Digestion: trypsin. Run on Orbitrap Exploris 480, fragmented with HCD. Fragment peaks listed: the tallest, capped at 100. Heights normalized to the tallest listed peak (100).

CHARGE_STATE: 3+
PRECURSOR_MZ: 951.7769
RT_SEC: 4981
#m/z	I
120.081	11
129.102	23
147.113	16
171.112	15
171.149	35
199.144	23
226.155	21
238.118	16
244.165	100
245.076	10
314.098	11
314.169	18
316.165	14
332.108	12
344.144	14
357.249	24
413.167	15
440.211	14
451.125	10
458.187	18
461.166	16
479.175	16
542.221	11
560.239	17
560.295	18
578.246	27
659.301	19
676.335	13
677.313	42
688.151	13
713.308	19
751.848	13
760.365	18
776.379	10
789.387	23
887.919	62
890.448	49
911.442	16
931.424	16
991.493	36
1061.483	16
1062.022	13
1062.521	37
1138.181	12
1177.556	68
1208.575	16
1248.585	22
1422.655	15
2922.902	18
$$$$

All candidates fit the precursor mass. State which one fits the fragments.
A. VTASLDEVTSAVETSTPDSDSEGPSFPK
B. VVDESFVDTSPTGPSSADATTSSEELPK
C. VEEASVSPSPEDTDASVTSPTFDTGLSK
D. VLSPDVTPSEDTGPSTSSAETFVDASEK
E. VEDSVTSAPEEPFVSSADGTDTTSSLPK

B, peptide VVDESFVDTSPTGPSSADATTSSEELPK. b and y ions with a match: 2 for A, 16 for B, 2 for C, 1 for D and 4 for E.

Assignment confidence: high
Annotation:
120.081,imm. F
129.102,y(1)-H2O
147.113,y(1)
171.149,a(2)
199.144,b(2)
226.155,y(2)-H2O
244.165,y(2)
245.076,int(DE)
314.098,int(DES-H2O)
314.169,b(3)
332.108,int(DES)
344.144,int(VDE)
357.249,y(3)
440.211,int(PTGPS)
458.187,int(PSSAD)
479.175,int(DESF)
659.301,b(6)-H2O
677.313,b(6)
751.848,y(15)-NH3++
760.365,y(15)++
776.379,b(7)
887.919,y(18)++
890.448,y(8)
931.424,y(19)++
991.493,y(9)
1061.483,b(10)-H2O
1062.521,y(10)
1177.556,y(11)
1248.585,y(12)
1422.655,y(14)